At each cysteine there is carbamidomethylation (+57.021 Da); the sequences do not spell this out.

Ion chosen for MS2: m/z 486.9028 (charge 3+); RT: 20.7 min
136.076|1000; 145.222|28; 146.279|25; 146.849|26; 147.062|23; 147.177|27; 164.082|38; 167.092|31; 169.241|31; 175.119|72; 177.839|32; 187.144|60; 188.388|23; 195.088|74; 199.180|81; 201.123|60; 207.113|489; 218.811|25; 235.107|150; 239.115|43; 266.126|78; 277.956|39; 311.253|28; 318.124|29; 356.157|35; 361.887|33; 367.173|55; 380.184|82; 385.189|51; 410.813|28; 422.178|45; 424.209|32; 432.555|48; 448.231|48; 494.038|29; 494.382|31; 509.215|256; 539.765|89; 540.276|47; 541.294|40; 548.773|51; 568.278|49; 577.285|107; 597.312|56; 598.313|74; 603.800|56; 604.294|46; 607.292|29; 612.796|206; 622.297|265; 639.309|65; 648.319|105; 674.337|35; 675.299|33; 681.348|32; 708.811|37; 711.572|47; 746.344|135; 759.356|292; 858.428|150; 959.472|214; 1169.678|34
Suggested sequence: YAAGHTVHLSSCR
Confidence in the match: confident
Other possibilities: n/a
Formula: C61H95N21O19S
Matched intensity: 75%
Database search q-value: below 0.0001
From protein: Fibulin-2 (Fbln2, P37889)
Location: 145-157
Order taken from the database: S11-C12
Fragment matches: 136.08 is Imm-Y, 207.11 is a2, 759.36 is y6, 622.30 is y5, 509.22 is y4, 959.47 is y8, 612.80 is y11^2, 858.43 is y7, 235.11 is b2, 577.29 is y10^2, 648.32 is y12^2, 539.77 is y9-H2O^2, 380.18 is y6^2, 266.13 is AGH internal, 195.09 is GH internal, 175.12 is y1, 639.31 is y12-H2O^2, 201.12 is TV internal, 603.80 is y11-H2O^2, 367.17 is AGHT internal, 548.77 is y9^2, 385.19 is y10^3, 568.28 is y10-H2O^2, 604.29 is y5-H2O, 422.18 is y3, 239.12 is HT internal, 167.09 is GH-CO internal, 318.12 is y2-NH3

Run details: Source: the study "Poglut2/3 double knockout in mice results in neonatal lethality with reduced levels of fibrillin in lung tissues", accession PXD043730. The material is from Mus musculus. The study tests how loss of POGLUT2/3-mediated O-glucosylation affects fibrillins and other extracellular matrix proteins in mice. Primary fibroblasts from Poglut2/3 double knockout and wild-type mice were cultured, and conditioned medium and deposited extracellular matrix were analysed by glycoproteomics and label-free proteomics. Proteins were digested with trypsin. Acquisition: HCD on Q Exactive.